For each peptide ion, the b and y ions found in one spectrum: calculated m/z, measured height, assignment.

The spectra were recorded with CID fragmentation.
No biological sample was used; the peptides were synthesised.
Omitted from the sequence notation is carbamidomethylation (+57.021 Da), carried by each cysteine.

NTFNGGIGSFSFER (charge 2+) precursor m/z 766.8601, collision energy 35
216.098 1 b2
304.162 7 y2
363.166 8 b3
415.196 2 y7^2
451.230 11 y3
471.738 4 y8^2
477.209 7 b4
500.248 6 y9^2
534.231 7 b5
538.262 38 y4
585.781 7 y11^2
591.252 14 b6
659.315 39 y12^2
685.330 20 y5
704.336 26 b7
709.839 22 y13^2
761.358 1 b8
772.362 12 y6
829.384 100 y7
848.390 5 b9
942.468 15 y8
995.458 9 b10
999.489 19 y9
1056.511 36 y10
1082.490 5 b11
1170.554 33 y11
1229.559 4 b12
1317.622 11 y12
1358.601 6 b13

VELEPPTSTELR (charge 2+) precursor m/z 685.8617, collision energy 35
229.118 7 b2
288.203 1 y2
342.202 7 b3
402.217 1 y7^2
417.246 1 y3
450.743 45 y8^2
471.245 31 b4
515.264 1 y9^2
518.293 1 y4
568.298 1 b5
571.806 10 y10^2
605.325 1 y5
636.328 1 y11^2
665.350 1 b6
706.373 1 y6
766.398 1 b7
803.426 4 y7
853.430 1 b8
900.479 100 y8
954.478 1 b9
1029.521 8 y9
1083.520 1 b10
1142.605 6 y10
1196.604 1 b11
1271.648 1 y11

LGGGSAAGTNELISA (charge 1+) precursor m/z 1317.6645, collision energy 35
443.225 1 b6
514.262 1 b7
532.298 1 y5
571.283 2 b8
646.341 2 y6
672.331 2 b9
747.388 3 y7
786.374 7 b10
804.410 7 y8
875.447 13 y9
915.417 19 b11
946.484 5 y10
1028.501 39 b12
1033.516 3 y11
1090.537 4 y12
1141.585 100 b13
1147.559 14 y13
1204.580 4 y14
1228.617 38 b14

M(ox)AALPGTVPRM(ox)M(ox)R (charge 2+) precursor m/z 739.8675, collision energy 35
219.080 4 b2
290.117 14 b3
322.154 3 y2
403.201 11 b4
469.190 6 y3
490.244 4 y8^2
500.254 1 b5
505.776 1 b10^2
538.771 14 y9^2
557.275 2 b6
579.294 3 b11^2
595.313 6 y10^2
625.291 8 y4
630.831 19 y11^2
658.323 11 b7
666.350 15 y12^2
722.344 100 y5
757.391 7 b8
821.412 1 y6
922.460 3 y7
979.481 2 y8
1010.545 4 b10
1076.534 6 y9
1157.581 1 b11
1260.655 1 y11
1304.616 4 b12
1331.692 2 y12

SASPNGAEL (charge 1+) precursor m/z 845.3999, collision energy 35
261.145 1 y2
332.182 1 y3
343.161 1 b4
389.203 1 y4
457.204 2 b5
503.246 2 y5
514.226 3 b6
585.263 22 b7
600.299 100 y6
687.331 80 y7
714.305 41 b8
758.368 1 y8

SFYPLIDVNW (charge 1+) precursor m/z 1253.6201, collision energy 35
398.171 1 b3
418.208 1 y3
495.224 4 b4
533.235 1 y4
608.308 10 b5
646.320 8 y5
721.392 38 b6
759.404 1 y6
836.419 15 b7
856.456 100 y7
935.487 77 b8
1019.520 53 y8
1049.530 45 b9
1166.588 1 y9

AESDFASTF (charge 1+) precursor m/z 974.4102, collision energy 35
288.119 1 b3
354.166 5 y3
403.146 11 b4
425.203 3 y4
550.214 20 b5
572.271 9 y5
621.251 70 b6
687.298 5 y6
708.284 39 b7
774.330 26 y7
809.331 100 b8
903.373 2 y8

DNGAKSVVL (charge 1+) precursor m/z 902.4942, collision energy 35
287.099 4 b3
330.239 1 y3
358.136 8 b4
417.271 1 y4
486.231 6 b5
545.366 7 y5
573.263 13 b6
616.403 2 y6
672.331 45 b7
673.424 5 y7
771.400 100 b8
787.467 24 y8

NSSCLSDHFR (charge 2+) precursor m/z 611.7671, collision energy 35
175.119 3 y1
202.082 13 b2
289.114 3 b3
322.187 28 y2
331.156 1 y5^2
449.145 7 b4
451.177 1 b8^2
459.246 45 y3
467.714 17 y7^2
511.230 100 y8^2
554.746 47 y9^2
562.229 9 b5
574.273 33 y4
649.261 4 b6
661.305 88 y5
764.288 6 b7
774.389 53 y6
901.347 20 b8
934.420 56 y7
1021.452 38 y8
1048.415 13 b9
1108.484 1 y9

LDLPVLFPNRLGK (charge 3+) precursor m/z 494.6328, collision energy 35
147.113 1 y1
204.134 1 y2
229.118 16 b2
237.163 1 y4^2
294.185 1 y5^2
317.218 1 y3
342.202 16 b3
342.711 16 y6^2
416.245 4 y7^2
439.255 1 b4
472.787 5 y8^2
473.319 5 y4
522.322 22 y9^2
538.324 1 b5
570.848 100 y10^2
587.362 1 y5
627.390 63 y11^2
639.882 1 b11^2
651.408 2 b6
668.393 1 b12^2
684.904 49 y12^2
798.476 1 b7
831.484 1 y7
895.529 1 b8
944.568 1 y8
1043.636 1 y9
1140.689 1 y10

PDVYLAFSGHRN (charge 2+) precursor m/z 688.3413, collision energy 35
213.087 11 b2
289.162 9 y2
312.155 23 b3
359.175 1 y6^2
394.694 1 y7^2
426.221 12 y3
451.236 3 y8^2
475.219 21 b4
483.242 33 y4
532.767 8 y9^2
544.264 3 b10^2
570.274 57 y5
582.301 65 y10^2
588.303 24 b5
622.315 63 b11^2
639.815 15 y11^2
659.340 27 b6
717.343 80 y6
788.380 100 y7
806.408 16 b7
893.440 11 b8
901.464 57 y8
950.462 5 b9
1064.527 34 y9
1087.521 9 b10
1163.596 6 y10
1243.622 3 b11
1278.623 1 y11